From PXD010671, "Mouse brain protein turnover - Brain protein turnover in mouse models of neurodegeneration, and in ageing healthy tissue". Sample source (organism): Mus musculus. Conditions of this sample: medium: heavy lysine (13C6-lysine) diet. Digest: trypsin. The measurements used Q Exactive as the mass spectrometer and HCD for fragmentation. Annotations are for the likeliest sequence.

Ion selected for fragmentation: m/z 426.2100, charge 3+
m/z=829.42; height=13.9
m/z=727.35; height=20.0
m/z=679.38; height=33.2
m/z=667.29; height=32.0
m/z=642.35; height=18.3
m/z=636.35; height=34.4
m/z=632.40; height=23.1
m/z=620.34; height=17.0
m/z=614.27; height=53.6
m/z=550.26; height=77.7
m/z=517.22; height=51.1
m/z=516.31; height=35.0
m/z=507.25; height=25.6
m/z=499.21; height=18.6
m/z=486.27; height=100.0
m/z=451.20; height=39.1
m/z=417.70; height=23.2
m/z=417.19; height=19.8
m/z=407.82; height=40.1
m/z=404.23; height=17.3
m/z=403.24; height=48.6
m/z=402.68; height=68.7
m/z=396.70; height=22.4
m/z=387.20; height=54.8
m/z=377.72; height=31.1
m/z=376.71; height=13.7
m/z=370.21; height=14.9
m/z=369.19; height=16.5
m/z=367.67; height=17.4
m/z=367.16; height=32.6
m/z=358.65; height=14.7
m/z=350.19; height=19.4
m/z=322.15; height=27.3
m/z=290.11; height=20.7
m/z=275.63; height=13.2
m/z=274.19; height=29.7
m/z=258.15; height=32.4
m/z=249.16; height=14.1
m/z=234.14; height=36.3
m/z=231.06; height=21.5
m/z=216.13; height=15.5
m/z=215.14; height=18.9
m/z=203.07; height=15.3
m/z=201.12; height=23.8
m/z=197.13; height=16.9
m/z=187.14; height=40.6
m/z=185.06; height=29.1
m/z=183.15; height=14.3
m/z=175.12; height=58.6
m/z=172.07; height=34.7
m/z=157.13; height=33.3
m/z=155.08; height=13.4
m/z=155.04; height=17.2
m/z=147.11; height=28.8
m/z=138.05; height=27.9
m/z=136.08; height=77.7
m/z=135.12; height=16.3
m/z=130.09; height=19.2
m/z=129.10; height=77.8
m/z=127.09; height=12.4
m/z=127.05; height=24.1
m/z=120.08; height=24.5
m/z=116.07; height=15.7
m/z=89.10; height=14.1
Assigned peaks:
b2-H2O 155.04
y1 175.12
y2-CH4SO 258.15
y4(2+) 275.63
y2 322.15
y3-CH4SO 387.20
y3 451.20
y4-CH4SO 486.27
b5-H2O 499.21
b5 517.22
y4 550.26
b6 614.27
b7 727.35
What it could be:
1) DGSKEPIVEM(ox)R | high
PTMs: oxidation on M10
Calculated monoisotopic mass: 1275.6129 Da
Mass error: -3.7 ppm
Backbone bonds with an ion: 6 of 10
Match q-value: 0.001
From protein: Neural cell adhesion molecule 2 (Ncam2, O35136)
Taxon: Mus musculus
Residues whose order the peaks leave open: D1-E5